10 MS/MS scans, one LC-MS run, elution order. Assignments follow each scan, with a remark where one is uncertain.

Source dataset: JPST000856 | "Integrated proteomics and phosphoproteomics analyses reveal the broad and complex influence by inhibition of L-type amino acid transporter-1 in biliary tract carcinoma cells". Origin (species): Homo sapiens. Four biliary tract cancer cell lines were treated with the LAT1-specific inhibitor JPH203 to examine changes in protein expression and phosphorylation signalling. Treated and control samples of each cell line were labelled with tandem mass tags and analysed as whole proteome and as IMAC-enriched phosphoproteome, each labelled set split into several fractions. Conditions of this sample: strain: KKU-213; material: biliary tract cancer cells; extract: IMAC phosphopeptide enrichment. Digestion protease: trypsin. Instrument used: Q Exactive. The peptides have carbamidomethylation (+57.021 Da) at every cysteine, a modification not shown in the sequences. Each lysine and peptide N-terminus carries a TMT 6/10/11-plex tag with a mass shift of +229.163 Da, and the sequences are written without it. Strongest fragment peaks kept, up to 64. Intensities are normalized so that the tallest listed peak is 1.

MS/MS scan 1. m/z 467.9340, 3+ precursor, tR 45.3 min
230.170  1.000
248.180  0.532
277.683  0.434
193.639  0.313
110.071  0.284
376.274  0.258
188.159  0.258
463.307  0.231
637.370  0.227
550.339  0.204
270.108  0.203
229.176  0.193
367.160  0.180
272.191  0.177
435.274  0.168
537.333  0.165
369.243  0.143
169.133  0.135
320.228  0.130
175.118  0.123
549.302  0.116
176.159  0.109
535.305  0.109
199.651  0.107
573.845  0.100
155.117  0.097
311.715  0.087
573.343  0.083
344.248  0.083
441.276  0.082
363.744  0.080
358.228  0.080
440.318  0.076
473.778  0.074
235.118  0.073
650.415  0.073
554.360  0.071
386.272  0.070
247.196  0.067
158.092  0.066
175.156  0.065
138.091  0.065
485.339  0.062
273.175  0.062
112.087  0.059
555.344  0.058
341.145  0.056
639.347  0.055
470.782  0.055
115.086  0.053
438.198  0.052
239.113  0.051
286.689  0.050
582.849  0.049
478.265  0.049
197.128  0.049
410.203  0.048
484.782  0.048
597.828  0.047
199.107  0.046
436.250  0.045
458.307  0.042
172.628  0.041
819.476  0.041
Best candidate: RVS[Phospho]ISSSK
Confidence: good, 95%
Intensity explained: 38%
Organism: Homo sapiens
Precursor neutral mass: 1400.780 Da
Peaks accounted for:
376.274: y1+
463.307: y2+
550.339: y3+
637.370: y4+
386.272: b1+
193.639: b1++
485.339: b2+
819.476: y6-H3PO4+
554.360: b3-H3PO4+
277.683: b3-H3PO4++
435.274: precursor-H3PO4+++
112.087: immonium R-NH3
230.170: tag ion

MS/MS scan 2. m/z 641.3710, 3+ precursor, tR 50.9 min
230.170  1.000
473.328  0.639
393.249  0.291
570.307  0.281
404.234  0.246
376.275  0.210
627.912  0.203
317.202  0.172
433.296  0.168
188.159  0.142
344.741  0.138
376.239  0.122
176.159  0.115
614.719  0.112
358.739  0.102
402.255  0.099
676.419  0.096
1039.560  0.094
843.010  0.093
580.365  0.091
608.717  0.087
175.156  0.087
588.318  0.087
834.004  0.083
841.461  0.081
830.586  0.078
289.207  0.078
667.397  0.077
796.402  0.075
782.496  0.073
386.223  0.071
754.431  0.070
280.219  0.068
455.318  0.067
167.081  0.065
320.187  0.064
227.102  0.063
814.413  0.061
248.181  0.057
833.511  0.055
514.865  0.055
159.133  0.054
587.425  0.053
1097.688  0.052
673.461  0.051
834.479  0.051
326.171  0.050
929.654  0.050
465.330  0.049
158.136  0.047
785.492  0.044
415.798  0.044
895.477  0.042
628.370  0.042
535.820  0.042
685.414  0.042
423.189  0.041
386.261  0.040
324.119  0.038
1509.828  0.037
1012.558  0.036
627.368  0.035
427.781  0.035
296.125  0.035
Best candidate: SSPS[Phospho]PEVVKPK
Confidence: firm, 98%
Intensity explained: 53%
Organism: Homo sapiens
Precursor neutral mass: 1921.091 Da
Peaks accounted for:
376.275: y1+
473.328: y2+
830.586: y3+
415.798: y3++
929.654: y4+
465.330: y4++
514.865: y5++
627.912: y7++
317.202: b1+
404.234: b2+
455.318: y2-H2O+
386.223: b2-H2O+
570.307: b4-H3PO4+
796.402: b6-H3PO4+
895.477: b7-H3PO4+
289.207: a1+
376.239: a2+
608.717: precursor-H3PO4+++
326.171: PEV internal
782.496: PEVVK internal
230.170: tag ion

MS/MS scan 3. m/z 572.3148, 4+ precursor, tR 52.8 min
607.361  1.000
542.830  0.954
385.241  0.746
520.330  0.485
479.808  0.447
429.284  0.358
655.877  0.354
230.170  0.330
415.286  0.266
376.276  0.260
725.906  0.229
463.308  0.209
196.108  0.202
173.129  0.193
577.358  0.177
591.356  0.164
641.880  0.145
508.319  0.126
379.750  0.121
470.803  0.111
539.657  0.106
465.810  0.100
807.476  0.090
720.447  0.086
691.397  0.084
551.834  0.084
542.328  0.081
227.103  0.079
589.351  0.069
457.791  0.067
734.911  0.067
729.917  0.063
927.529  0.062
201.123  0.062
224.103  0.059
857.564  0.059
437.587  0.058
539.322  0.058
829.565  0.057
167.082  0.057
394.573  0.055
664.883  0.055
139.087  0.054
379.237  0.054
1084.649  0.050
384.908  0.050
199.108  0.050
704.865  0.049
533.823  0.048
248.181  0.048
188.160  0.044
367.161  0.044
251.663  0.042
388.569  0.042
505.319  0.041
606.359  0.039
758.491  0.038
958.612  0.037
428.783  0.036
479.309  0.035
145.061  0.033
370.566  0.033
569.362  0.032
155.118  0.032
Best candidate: GKGGVTGS[Phospho]PEASISGSK
Confidence: firm, 99%
Intensity explained: 68%
Organism: Homo sapiens
Precursor neutral mass: 2285.230 Da
Peaks accounted for:
376.276: y1+
463.308: y2+
520.330: y3+
607.361: y4+
720.447: y5+
807.476: y6+
758.491: b4+
379.750: b4++
857.564: b5+
429.284: b5++
958.612: b6+
479.808: b6++
508.319: b7++
704.865: b10++
251.663: y3-H2O++
589.351: y4-H2O+
470.803: b6-H2O++
1084.649: b8-H3PO4+
542.830: b8-H3PO4++
591.356: b9-H3PO4++
655.877: b10-H3PO4++
691.397: b11-H3PO4++
734.911: b12-H3PO4++
829.565: a5+
145.061: SG internal
173.129: VT-CO internal
199.108: PE-CO internal
201.123: VT internal
227.103: PE internal
415.286: KG internal
230.170: tag ion

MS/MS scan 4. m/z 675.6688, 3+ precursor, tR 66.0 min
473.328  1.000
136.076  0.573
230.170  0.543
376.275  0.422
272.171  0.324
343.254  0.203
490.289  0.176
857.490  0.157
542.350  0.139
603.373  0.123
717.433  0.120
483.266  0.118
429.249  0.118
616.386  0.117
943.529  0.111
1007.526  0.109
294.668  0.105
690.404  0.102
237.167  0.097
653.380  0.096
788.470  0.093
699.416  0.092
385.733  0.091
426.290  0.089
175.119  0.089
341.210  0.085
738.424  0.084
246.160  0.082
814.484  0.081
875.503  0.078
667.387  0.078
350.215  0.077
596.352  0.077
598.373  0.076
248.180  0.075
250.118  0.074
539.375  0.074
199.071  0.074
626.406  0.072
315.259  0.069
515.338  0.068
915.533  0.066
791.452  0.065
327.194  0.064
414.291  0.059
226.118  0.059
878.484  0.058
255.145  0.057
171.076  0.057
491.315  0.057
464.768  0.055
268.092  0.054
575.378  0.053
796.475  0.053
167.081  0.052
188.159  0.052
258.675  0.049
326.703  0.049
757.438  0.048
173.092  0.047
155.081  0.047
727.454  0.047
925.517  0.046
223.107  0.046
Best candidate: LM[Oxidation]LSTSEYSQS[Phospho]PK
Confidence: good, 85%
Other possibilities: other [speculative, 15%]
Intensity explained: 55%
Organism: Homo sapiens
Precursor neutral mass: 2023.985 Da
Peaks accounted for:
376.275: y1+
473.328: y2+
237.167: y2++
343.254: b1+
490.289: b2+
603.373: b3+
690.404: b4+
791.452: b5+
878.484: b6+
1007.526: b7+
542.350: y3-H3PO4+
757.438: y5-H3PO4+
426.290: b2-CH4SO+
539.375: b3-CH4SO+
626.406: b4-CH4SO+
727.454: b5-CH4SO+
814.484: b6-CH4SO+
943.529: b7-CH4SO+
315.259: a1+
575.378: a3+
136.076: immonium Y
230.170: tag ion

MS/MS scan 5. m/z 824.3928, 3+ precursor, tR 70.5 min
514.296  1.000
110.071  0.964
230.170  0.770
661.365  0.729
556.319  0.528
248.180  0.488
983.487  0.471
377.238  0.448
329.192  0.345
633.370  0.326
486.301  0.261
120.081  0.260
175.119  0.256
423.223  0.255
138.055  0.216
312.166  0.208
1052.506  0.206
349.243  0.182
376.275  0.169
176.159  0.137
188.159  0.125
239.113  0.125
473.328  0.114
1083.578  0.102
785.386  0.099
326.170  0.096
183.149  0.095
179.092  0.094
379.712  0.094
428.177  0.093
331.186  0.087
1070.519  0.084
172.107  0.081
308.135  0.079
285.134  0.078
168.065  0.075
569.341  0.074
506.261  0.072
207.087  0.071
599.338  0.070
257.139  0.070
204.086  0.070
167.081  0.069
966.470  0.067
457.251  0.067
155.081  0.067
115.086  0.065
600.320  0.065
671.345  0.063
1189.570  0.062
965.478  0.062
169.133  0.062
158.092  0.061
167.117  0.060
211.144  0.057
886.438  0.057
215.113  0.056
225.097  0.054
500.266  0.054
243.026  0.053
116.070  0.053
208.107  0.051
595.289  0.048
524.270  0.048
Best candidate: FHFPPLDTHS[Phospho]PTNDVQPGR
Confidence: good, 95%
Intensity explained: 77%
Organism: Homo sapiens
Precursor neutral mass: 2470.157 Da
Peaks accounted for:
175.119: y1+
329.192: y3+
457.251: y4+
556.319: y5+
671.345: y6+
785.386: y7+
886.438: y8+
983.487: y9+
377.238: b1+
514.296: b2+
661.365: b3+
331.186: b3++
379.712: b4++
1083.578: b7+
158.092: y1-NH3+
215.113: y2-NH3+
312.166: y3-NH3+
965.478: y9-H2O+
966.470: y9-NH3+
1052.506: y10-H3PO4+
1189.570: y11-H3PO4+
595.289: y11-H3PO4++
349.243: a1+
486.301: a2+
633.370: a3+
155.081: PG internal
183.149: PL-CO internal
211.144: PL internal
239.113: TH internal
257.139: HF-CO internal
285.134: HF internal
326.170: PLD internal
423.223: PPLD internal
428.177: PTND internal
524.270: PPLDT internal
110.071: immonium H
120.081: immonium F
230.170: tag ion

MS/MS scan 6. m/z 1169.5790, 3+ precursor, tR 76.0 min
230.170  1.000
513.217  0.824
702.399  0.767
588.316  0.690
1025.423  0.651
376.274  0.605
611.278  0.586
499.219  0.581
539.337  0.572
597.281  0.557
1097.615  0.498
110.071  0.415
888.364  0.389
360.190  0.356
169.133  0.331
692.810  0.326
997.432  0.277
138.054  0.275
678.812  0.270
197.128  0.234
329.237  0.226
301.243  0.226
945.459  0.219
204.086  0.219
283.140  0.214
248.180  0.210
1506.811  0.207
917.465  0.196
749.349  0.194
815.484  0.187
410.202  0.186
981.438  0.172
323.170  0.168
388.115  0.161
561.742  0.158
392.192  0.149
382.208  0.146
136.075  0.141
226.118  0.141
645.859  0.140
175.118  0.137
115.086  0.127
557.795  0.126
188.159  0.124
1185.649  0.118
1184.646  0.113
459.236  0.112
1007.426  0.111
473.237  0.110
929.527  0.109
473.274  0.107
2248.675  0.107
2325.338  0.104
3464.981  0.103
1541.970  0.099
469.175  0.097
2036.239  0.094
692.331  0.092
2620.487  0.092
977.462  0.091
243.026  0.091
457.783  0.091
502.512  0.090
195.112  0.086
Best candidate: VSGDY[Phospho]GHPVYIVQEM[Oxidation]PPQSPANIYYK
Confidence: firm, 99%
Intensity explained: 68%
Precursor neutral mass: 3505.715 Da
Peaks accounted for:
376.274: y1+
539.337: y2+
702.399: y3+
815.484: y4+
929.527: y5+
1097.615: y7+
1184.646: y8+
1506.811: y11+
329.237: b1+
588.316: b4+
888.364: b6+
1025.423: b7+
513.217: b7++
561.742: b8++
611.278: b9++
692.810: b10++
749.349: b11++
301.243: a1+
997.432: a7+
169.133: PV-CO internal
195.112: PP internal
197.128: PV internal
226.118: PQ internal
283.140: PAN internal
323.170: PPQ internal
360.190: PVY internal
410.202: PPQS internal
473.274: PVYI internal
110.071: immonium H
136.075: immonium Y
230.170: tag ion
1185.649: y8+ isotope

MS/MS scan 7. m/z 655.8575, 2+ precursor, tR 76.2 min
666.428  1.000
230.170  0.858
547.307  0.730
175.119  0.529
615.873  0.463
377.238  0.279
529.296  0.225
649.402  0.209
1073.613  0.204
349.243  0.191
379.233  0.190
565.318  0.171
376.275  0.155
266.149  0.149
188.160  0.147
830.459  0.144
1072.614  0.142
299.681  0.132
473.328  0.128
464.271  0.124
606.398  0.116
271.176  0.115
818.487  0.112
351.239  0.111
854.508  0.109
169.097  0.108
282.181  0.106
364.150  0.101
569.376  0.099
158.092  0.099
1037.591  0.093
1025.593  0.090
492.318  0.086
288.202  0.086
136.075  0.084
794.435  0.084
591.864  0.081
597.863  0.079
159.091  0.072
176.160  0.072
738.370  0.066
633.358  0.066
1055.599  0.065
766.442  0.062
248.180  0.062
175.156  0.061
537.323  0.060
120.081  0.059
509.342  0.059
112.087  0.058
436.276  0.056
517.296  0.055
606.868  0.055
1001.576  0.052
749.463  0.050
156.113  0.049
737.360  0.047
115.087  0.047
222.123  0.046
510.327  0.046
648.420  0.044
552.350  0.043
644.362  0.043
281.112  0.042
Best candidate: FST[Phospho]PPAILR
Confidence: firm, 99%
Intensity explained: 57%
Organism: Homo sapiens
Precursor neutral mass: 1309.700 Da
Peaks accounted for:
175.119: y1+
288.202: y2+
569.376: y5+
666.428: y6+
377.238: b1+
464.271: b2+
158.092: y1-NH3+
271.176: y2-NH3+
552.350: y5-NH3+
649.402: y6-NH3+
749.463: y7-H3PO4+
547.307: b3-H3PO4+
644.362: b4-H3PO4+
349.243: a1+
436.276: a2+
606.868: precursor-H3PO4++
169.097: PA internal
266.149: PPA internal
282.181: PAI internal
379.233: PPAI internal
492.318: PPAIL internal
112.087: immonium R-NH3
120.081: immonium F
230.170: tag ion

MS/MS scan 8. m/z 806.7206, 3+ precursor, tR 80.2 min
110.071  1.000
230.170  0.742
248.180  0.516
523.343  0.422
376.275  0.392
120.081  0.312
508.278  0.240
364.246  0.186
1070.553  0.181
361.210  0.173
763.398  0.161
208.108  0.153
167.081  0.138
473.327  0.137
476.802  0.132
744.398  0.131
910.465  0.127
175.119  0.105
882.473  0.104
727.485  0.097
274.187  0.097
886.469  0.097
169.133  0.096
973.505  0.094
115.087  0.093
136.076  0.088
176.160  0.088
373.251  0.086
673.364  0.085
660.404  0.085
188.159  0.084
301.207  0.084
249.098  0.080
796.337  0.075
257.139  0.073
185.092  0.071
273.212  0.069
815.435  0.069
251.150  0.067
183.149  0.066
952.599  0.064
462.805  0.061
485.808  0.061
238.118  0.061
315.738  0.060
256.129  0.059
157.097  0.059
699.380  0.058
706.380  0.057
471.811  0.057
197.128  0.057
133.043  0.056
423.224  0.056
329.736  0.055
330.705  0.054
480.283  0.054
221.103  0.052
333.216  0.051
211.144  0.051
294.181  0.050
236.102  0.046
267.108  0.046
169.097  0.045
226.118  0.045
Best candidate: MFPTGFSS[Phospho]PSPSAAAAAQEVR
Confidence: tentative, 50%
Other possibilities: MFPTGFSSPS[Phospho]PSAAAAAQEVR [speculative, 35%]; MFPTGFS[Phospho]SPSPSAAAAAQEVR [speculative, 10%]
Organism: Homo sapiens
Precursor neutral mass: 2417.140 Da
Peaks accounted for for the first candidate:
175.119: y1+
274.187: y2+
673.364: y6+
744.398: y7+
815.435: y8+
886.469: y9+
973.505: y10+
1070.553: y11+
361.210: b1+
508.278: b2+
706.380: b4+
763.398: b5+
910.465: b6+
257.139: y4-H2O++
333.216: a1+
480.283: a2+
882.473: a6+
238.118: PTG-H2O internal
256.129: PTG internal
120.081: immonium F
230.170: tag ion

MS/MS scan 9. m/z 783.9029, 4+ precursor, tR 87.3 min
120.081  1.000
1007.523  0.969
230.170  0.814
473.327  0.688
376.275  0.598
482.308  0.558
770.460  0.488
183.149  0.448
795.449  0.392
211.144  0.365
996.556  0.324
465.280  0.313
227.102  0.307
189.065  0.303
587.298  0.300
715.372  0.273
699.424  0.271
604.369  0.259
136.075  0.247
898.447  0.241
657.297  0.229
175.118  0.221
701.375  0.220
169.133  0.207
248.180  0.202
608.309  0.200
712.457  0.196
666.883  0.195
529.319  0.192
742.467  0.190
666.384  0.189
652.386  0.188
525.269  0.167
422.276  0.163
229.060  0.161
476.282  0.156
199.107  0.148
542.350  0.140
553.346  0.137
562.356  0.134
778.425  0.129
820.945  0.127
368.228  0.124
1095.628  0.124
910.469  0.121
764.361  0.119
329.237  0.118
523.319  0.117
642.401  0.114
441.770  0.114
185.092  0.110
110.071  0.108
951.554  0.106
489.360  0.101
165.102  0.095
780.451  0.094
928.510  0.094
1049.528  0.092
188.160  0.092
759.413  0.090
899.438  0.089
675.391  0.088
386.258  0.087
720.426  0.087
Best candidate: VT[Phospho]QRSVS[Phospho]PSPVPLLFQPDQNAPPIR
Confidence: tentative, 50%
Other possibilities: VTQRS[Phospho]VS[Phospho]PSPVPLLFQPDQNAPPIR [speculative, 35%]; other [speculative, 15%]
Precursor neutral mass: 3131.582 Da
Peaks accounted for for the first candidate:
175.118: y1+
482.308: y4+
553.346: y5+
795.449: y7+
910.469: y8+
1007.523: y9+
329.237: b1+
764.361: b11++
368.228: y3-NH3+
465.280: y4-NH3+
778.425: y7-NH3+
441.770: b6-H3PO4++
1049.528: b7-H3PO4+
525.269: b7-H3PO4++
657.297: b9-H2O++
715.372: b11-H3PO4++
759.413: precursor-H3PO4++++
120.081: immonium F
230.170: tag ion

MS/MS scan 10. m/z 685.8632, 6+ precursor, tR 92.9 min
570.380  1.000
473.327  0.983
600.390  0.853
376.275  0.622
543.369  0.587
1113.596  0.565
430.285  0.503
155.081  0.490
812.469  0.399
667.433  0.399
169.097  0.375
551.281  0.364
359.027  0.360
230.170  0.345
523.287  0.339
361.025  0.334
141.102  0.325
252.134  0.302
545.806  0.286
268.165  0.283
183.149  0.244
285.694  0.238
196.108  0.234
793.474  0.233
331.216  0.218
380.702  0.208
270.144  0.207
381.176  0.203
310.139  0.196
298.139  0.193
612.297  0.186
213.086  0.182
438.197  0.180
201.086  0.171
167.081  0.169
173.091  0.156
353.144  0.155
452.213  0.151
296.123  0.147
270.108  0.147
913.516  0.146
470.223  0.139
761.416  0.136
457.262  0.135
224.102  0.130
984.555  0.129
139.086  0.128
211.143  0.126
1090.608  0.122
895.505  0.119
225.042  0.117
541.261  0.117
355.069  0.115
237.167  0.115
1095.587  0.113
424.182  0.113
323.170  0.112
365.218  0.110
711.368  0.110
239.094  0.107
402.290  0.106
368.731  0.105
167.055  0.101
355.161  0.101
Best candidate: TVLGPDTAEPATAEAAVAPPDAGLPLPGLPAEGS[Phospho]PPPK
Confidence: good, 90%
Intensity explained: 78%
Organism: Homo sapiens
Precursor neutral mass: 4109.136 Da
Peaks accounted for:
376.275: y1+
473.327: y2+
237.167: y2++
570.380: y3+
285.694: y3++
667.433: y4+
331.216: b1+
430.285: b2+
543.369: b3+
600.390: b4+
812.469: b6+
913.516: b7+
984.555: b8+
1113.596: b9+
368.731: y5-H3PO4++
793.474: y6-H3PO4+
1090.608: y9-H3PO4+
545.806: y9-H3PO4++
895.505: b7-H2O+
1095.587: b9-H2O+
402.290: a2+
141.102: PA-CO internal
155.081: GP internal
169.097: PA internal
173.091: TA internal
183.149: LP-CO internal
201.086: AE internal
211.143: LP internal
213.086: PD internal
252.134: PAT-H2O internal
268.165: LGP internal
270.108: GPD internal
270.144: PAT internal
298.139: AEP internal
310.139: PPD internal
355.161: PAEG internal
365.218: VAPP internal
381.176: APPD internal
438.197: PPDAG internal
470.223: PATAE internal
541.261: PATAEA internal
551.281: PPDAGL internal
230.170: tag ion